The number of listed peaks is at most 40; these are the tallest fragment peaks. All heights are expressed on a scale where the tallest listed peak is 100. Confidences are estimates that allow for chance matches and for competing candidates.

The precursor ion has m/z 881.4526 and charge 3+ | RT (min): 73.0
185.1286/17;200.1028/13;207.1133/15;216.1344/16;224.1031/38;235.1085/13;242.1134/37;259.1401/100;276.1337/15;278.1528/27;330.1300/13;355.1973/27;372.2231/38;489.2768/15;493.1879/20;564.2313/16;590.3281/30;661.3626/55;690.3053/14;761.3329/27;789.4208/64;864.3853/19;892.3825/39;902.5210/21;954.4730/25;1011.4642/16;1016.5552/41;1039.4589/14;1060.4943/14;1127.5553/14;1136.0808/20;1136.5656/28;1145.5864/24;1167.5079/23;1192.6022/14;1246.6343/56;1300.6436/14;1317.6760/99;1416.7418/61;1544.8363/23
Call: SK(+43.01)IAYEEAYKVATENLQATNSIR
Probability: 90%
Modified residues: carbamylation on K2; Molecular formula: C114H184N32O40; Calculated mass: 2641.3348 Da; Explained intensity: 68%; Bond coverage: 12 of 22; Neutral mass: 2641.336 Da
Ions assigned:
489.2768  y4
590.3281  y5
661.3626  y6
789.4208  y7
1016.5552  y9
1145.5864  y10
1246.6343  y11
1317.6760  y12
1416.7418  y13
1544.8363  y14
1136.0808  y20^2
1192.6022  y21^2
259.1401  b2
372.2231  b3
1300.6436  y12-17
1127.5553  y20-17^2
242.1134  b2-17
355.1973  b3-17
185.1286  int IA
200.1028  int QA
207.1133  int AY-28
235.1085  int AY
330.1300  int EEA

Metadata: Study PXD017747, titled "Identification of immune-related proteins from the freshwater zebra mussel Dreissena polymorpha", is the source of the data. Sample organism: Dreissena polymorpha. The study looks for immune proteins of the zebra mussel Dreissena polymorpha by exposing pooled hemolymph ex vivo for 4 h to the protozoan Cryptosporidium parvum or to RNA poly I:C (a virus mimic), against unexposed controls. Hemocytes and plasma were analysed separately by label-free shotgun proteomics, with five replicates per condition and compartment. The sample was digested using trypsin. Measurements were performed with Q Exactive HF as the instrument.